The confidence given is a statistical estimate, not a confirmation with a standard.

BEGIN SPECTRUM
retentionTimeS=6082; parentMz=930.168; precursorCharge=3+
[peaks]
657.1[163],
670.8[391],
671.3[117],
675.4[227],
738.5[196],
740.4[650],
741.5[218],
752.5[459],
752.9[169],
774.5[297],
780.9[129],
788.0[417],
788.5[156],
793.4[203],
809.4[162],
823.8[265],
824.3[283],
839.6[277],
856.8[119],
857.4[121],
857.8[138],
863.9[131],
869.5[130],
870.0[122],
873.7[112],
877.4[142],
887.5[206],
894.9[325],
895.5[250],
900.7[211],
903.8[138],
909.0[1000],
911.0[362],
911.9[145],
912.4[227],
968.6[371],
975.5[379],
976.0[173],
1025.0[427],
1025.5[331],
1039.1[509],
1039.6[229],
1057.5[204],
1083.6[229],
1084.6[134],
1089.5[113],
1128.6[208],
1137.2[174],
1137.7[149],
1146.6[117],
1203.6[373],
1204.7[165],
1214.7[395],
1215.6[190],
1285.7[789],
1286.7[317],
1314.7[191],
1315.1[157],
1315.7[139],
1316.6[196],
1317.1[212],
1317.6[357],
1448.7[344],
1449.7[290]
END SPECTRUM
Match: [+304.2071]-GELAVLSTAGHYAMDEVPLELIR
Estimated confidence: 99%
Mods: a TMTpro tag on the N-terminus
Chemical formula: C118[13C]7H203N29[15N]2O38S
Theoretical neutral mass: 2787.4802 Da
Backbone bonds with an ion: 13 of 22
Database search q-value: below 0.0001
Protein: Hydrolase, alpha/beta fold family (KY5_6285c, A0A291QIM4)
Taxon: Streptomyces formicae
Ion assignments:
  670.8 b11++
  675.4 b4
  740.4 y6
  741.5 y6 isotope
  752.5 b12++
  774.5 b5
  788.0 b13++
  793.4 y13++
  839.6 y7
  857.4 y15++
  869.5 b6-H2O
  887.5 b6
  911.0 b15++
  968.6 y8
  975.5 b16++
  1025.0 b17++
  1057.5 y19++ or b8-H2O
  1083.6 y9
  1084.6 y9 isotope
  1128.6 b9-H2O
  1146.6 b9
  1203.6 b10
  1204.7 b10 isotope
  1214.7 y10
  1215.6 y10 isotope
  1285.7 y11
  1286.7 y11 isotope
  1448.7 y12
  1449.7 y12 isotope

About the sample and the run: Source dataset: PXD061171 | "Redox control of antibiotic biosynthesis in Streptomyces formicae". Sampled organism(s): Streptomyces formicae. Sample conditions: material: whole-cell biomass; medium: SFM agar; time: 5 days growth. Protease for the digest: trypsin. For these measurements the instrument was Orbitrap Eclipse and fragmentation was done by CID. Fragments were measured at unit resolution, so match them within 0.5 m/z.